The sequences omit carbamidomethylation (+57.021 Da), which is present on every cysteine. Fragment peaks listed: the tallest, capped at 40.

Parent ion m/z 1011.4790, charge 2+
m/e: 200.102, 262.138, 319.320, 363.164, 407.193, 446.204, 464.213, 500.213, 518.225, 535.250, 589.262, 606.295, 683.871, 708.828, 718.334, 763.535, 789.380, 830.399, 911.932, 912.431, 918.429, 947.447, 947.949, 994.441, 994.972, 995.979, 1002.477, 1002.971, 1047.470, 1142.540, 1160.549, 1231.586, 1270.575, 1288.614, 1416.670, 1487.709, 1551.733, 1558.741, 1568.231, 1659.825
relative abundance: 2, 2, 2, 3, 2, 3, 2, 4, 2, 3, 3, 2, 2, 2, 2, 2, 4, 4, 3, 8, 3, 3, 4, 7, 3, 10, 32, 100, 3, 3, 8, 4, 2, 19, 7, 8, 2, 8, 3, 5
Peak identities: 262.138: y2, 789.380: y7, 918.429: y8, 1047.470: y9, 1160.549: y10, 1231.586: y11, 1288.614: y12, 1416.670: y13, 708.828: y13^2, 1487.709: y14, 1558.741: y15, 830.399: y16^2, 911.932: y17^2, 947.447: y18^2, 200.102: b2, 363.164: b3, 464.213: b4, 535.250: b5, 606.295: b6, 1142.540: y10-H2O, 446.204: b4-H2O, 518.225: b5-NH3, 589.262: b6-NH3, 1002.477: parent-H2O^2, 1002.971: parent-NH3^2, 407.193: int(AYTA), 947.949: y18^2+i
Hits:
* QAYTAAQGALEEANRGEDK, 99%
Formula: C83H132N26O33
Theoretical neutral mass: 2020.9450 Da
Bonds covered: 13 of 18
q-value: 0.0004
Source protein: ATP synthase epsilon chain (atpC, P26533)
Position in protein: 94-112
Organism: Synechocystis sp.

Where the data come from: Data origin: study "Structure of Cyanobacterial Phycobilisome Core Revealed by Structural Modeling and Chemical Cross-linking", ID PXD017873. Derived from Synechocystis sp. PCC 6803 substr. GT-S. The study aims to model the structure of the cyanobacterial phycobilisome core and its coupling to the photosystems. Isolated phycobilisome core preparations were cross-linked with an isotope-coded cross-linker, and the cross-links were identified by mass spectrometry. The cross-link restraints were combined with homology modeling. Experimental condition: treatment: BS3 chemical cross-linking. The peptides result from digestion with trypsin. MS instrument: Q Exactive HF.